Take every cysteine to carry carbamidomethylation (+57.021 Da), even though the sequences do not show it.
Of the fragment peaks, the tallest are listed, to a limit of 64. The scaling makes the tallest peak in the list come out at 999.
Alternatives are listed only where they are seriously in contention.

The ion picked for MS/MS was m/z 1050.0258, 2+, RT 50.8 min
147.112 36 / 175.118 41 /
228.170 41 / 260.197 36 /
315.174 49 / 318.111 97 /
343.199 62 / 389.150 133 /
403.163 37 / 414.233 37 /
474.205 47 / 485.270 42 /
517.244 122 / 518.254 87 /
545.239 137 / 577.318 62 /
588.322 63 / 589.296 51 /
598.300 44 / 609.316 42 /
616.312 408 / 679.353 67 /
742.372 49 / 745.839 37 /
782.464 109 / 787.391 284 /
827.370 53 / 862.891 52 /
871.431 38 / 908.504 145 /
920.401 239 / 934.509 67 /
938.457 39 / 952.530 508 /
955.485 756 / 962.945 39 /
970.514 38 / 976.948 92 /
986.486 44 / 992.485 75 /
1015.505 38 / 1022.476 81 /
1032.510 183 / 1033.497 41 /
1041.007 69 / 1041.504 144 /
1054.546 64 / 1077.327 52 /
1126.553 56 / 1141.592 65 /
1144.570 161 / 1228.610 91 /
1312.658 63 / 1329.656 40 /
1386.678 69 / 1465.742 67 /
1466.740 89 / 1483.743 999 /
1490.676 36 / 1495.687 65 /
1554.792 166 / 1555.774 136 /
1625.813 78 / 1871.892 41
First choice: VKDMAAPGTSSVPAPTAGNAEK
Assignment confidence: 99%
Other contenders: none found
Modified residues: none; Elemental formula: C88H147N25O32S; Theoretical neutral mass: 2098.0365 Da; Precursor error: +0.3 ppm; Share of listed intensity explained: 60%; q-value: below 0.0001; Protein: Probable ATP-dependent RNA helicase DDX46 (DDX46, Q7L014); Location: 827-848
Labelled peaks: y1 (147.112), y5 (518.254), y6 (589.296), y8 (787.391), y10 (955.485), y11 (1054.546), y12 (1141.592), y13 (1228.610), y14 (1329.656), y15 (1386.678), y16 (1483.743), y16++ (742.372), y17 (1554.792), y18 (1625.813), y20 (1871.892), b2 (228.170), b3 (343.199), b6 (616.312), b9 (871.431), b12 (1144.570), b14 (1312.658), y10-NH3 (938.457), y16-H2O (1465.742), y16-NH3 (1466.740), b6-H2O (598.300), b12-H2O (1126.553), prec-H2O++ (1041.007), prec-NH3++ (1041.504), internal DMA (318.111), internal DMAA (389.150)

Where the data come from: organism=Homo sapiens. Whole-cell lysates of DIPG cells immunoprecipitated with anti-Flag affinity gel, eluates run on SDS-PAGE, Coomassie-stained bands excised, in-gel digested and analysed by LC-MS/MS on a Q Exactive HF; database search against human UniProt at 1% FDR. Proteolytic enzyme: trypsin. Tandem mass spectra were obtained on Q Exactive HF by means of HCD fragmentation.